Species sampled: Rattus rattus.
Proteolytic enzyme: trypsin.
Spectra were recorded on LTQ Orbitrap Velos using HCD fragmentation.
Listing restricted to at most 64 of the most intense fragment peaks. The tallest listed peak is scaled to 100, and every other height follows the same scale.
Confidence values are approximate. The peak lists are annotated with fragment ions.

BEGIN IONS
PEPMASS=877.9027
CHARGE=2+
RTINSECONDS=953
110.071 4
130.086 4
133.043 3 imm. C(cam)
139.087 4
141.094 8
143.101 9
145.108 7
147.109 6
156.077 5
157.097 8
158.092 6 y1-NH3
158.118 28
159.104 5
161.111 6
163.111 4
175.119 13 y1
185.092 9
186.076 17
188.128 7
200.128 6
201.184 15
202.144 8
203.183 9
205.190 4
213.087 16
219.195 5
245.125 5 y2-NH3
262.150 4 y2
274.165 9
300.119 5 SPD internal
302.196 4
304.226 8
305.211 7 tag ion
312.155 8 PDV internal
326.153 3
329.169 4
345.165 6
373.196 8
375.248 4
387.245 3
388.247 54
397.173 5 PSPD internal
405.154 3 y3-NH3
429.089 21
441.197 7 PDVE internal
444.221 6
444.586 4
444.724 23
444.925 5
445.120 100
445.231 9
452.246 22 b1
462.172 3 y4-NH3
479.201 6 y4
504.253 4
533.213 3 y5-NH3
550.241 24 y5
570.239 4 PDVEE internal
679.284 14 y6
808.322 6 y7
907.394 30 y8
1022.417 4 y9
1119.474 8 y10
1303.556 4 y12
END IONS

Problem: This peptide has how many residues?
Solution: 13 amino acid residues.

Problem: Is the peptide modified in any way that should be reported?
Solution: Yes, an iTRAQ 8-plex tag on the N-terminus, oxidation on M1 and carbamidomethylation on C11.

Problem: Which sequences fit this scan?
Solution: [iTRAQ8plex]-M[Oxidation]PSPDVEEAGC[Carbamidomethyl]SR (prob. 99%)

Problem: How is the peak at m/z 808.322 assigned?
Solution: m/z 808.322: y7, the last 7 residues (EEAGCSR), charge 1+.